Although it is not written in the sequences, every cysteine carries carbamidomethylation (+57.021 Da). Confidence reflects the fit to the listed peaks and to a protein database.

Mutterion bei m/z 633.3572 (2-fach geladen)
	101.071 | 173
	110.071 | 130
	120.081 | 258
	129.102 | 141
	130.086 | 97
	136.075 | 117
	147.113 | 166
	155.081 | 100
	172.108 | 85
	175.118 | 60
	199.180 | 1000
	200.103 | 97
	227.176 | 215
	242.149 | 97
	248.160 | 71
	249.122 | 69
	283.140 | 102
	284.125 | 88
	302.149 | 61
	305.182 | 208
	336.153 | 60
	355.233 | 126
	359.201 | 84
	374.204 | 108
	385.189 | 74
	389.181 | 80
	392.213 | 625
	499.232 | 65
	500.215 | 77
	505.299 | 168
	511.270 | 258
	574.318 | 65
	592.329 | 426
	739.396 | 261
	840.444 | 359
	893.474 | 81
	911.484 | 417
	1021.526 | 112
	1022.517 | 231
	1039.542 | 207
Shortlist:
1. IIQATFSISGTK - high, 99%
Formula: C57H96N14O18; Calculated monoisotopic mass: 1264.7027 Da; Precursor mass error: -2.3 ppm; Intensity explained: 86%; Backbone bonds with an ion: 10 of 11; Neutral mass: 1264.700 Da; Residues the ladder does not order: none
Fragment ions:
| m/z | ion |
|---|---|
| 101.07 | imm(Q) |
| 120.08 | imm(F) |
| 129.10 | y1-H2O |
| 130.09 | y1-NH3 |
| 147.11 | y1 |
| 172.11 | int QA-CO |
| 199.18 | a2 |
| 200.10 | int QA |
| 227.18 | b2 |
| 242.15 | int IQ |
| 248.16 | y2 |
| 249.12 | int TF |
| 305.18 | y3 |
| 336.15 | int TFS |
| 355.23 | b3 |
| 374.20 | y4-H2O |
| 392.21 | y4 |
| 505.30 | y5 |
| 511.27 | y10-H2O^2 |
| 574.32 | y6-H2O |
| 592.33 | y6 |
| 739.40 | y7 |
| 840.44 | y8 |
| 893.47 | y9-H2O |
| 911.48 | y9 |
| 1021.53 | y10-H2O |
| 1022.52 | y10-NH3 |
| 1039.54 | y10 |

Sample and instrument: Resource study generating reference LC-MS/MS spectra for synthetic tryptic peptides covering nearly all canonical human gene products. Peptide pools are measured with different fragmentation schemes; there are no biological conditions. Recorded for this sample: run type: standard. The spectra were recorded with HCD fragmentation. Sample: chemically synthesised peptides.